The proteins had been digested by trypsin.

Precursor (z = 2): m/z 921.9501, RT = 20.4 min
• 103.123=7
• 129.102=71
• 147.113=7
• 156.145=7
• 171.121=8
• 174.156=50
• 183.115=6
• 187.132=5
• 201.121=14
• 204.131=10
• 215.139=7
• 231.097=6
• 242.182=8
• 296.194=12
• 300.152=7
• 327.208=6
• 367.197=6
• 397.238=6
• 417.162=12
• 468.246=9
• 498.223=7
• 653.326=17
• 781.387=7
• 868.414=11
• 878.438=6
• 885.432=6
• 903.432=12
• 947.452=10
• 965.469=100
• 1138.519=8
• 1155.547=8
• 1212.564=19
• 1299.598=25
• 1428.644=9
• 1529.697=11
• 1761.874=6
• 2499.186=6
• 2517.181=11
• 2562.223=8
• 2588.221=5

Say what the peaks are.
y9 at 965.469 | y1-H2O at 129.102 | y12 at 1299.598 | y11 at 1212.564 | y6 at 653.326 | b2 at 201.121 | b3-H2O at 296.194 | y14 at 1529.697 | y8 at 868.414 | y2 at 204.131 | y9-H2O at 947.452 | y13 at 1428.644 | y4 at 468.246 | y10 at 1155.547 | y10-NH3 at 1138.519 | int TI at 215.139 | y1 at 147.113 | y7 at 781.387 | b8 at 878.438 | y3 at 367.197 | b2-H2O at 183.115 | int TE at 231.097

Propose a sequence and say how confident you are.
VTITESGW(+3.99)PSQGQTYGK (90%)

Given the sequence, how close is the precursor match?
Calc. m/z 921.9471, error +3.3 ppm.

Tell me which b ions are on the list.
b2 and b8.

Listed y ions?
y1, y2, y3, y4, y6, y7, y8, y9, y10, y11, y12, y13 and y14.

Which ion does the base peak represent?
The ion y9 gives the peak at m/z 965.469; it corresponds to the last 9 residues (PSQGQTYGK), charge 1+.